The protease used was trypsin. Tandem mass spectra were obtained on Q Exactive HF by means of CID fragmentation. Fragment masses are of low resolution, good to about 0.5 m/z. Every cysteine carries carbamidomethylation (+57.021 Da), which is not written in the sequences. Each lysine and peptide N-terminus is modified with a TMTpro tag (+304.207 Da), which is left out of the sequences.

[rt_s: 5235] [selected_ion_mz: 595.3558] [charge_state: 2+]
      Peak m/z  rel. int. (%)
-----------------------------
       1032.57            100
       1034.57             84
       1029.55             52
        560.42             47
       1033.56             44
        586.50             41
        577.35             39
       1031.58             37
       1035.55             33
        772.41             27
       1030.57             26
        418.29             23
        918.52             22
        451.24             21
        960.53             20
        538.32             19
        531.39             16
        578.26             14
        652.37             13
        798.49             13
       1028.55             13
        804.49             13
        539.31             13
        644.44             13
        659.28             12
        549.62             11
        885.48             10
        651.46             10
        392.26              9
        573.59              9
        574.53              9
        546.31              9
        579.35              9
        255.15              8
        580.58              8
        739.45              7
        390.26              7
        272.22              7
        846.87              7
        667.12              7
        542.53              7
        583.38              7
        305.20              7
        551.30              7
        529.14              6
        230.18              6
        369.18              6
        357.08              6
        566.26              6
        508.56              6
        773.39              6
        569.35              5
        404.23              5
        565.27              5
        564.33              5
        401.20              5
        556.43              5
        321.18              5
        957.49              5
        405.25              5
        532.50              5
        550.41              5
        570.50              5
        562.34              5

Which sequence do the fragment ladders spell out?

Neutral mass 1188.697 Da (precursor m/z 595.3558, 2+).

y ladder from the C-terminus, baseline water + proton = 19.018:
y2 272.22: +253.20 = possibly P + R
y4 546.31: +274.09 = possibly C(+57.02) + N, or H + H
y5 659.28: +112.97 = L/I
y6 772.41: +113.13 = L/I
Subtract the last y ion from the whole peptide (MH+): 417.29 = L/I with the terminal +304.21

b series, reading in from the N-terminus, initial value a proton (1.007):
b1 418.29: +417.28 = L/I with the terminal +304.21
b2 531.39: +113.10 = L/I
b3 644.44: +113.05 = L/I
b4 804.49: +160.05 = C(+57.02)
b5 918.52: +114.03 = N
From the final b ion to the full peptide (MH+, water subtracted): 253.17 = possibly P + R

So far the sequence reads LLLCN(253.20 Da), with masses in place of the unread parts. L stands for leucine or isoleucine, which have the same mass.

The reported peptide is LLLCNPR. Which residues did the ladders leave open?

253.20: PR, 253.154 by calculation
Its calculated mass is 1188.697 Da, and the precursor gives 1188.697.

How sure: fairly confident, 95%
Matched peaks:
272.22: y2
546.31: y4
659.28: y5
772.41: y6
418.29: b1
531.39: b2
644.44: b3
804.49: b4
918.52: b5
255.15: y2-NH3
369.18: y3-NH3
529.14: y4-NH3
390.26: a1
586.50: parent-H2O^2
532.50: b2 M+1
773.39: y6 M+1